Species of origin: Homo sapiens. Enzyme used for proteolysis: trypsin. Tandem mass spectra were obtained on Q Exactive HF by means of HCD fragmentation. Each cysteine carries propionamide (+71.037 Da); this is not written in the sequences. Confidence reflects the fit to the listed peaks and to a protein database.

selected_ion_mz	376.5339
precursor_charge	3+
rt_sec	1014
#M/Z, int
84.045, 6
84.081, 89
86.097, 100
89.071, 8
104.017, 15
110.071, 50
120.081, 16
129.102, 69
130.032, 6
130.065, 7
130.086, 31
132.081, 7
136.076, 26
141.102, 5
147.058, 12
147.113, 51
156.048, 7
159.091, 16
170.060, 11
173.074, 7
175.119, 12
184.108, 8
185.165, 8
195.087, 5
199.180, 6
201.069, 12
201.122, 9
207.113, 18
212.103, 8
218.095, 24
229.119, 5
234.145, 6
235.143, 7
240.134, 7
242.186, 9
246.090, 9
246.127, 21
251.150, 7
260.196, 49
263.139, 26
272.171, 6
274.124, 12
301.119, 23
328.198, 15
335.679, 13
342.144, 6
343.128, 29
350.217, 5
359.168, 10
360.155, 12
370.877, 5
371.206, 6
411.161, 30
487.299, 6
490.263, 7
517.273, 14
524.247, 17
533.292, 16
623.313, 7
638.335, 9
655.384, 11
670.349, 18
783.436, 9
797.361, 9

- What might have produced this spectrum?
  ACVIHGTDLK, near certain

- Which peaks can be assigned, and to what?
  {"147.113": "y1", "260.196": "y2", "533.292": "y5", "670.349": "y6", "335.679": "y6²⁺", "783.436": "y7", "246.090": "b2", "129.102": "y1-H2O", "130.086": "y1-NH3", "242.186": "y2-H2O", "218.095": "a2", "350.217": "internal VIH", "411.161": "internal HGTD", "84.081": "K-NH3 immonium", "86.097": "L/I immonium", "110.071": "H immonium"}

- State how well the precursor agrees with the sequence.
  By calculation the m/z is 376.5341, which means an error of -0.5 ppm.

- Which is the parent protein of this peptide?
  Sodium/potassium-transporting ATPase subunit alpha-3 (ATP1A3, P13637), residues 652 to 661.

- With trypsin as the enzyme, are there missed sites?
  No site was missed.

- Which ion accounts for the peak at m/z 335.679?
  The peak at m/z 335.679 is assigned to y6²⁺, which represents the last 6 residues (HGTDLK), charge 2+.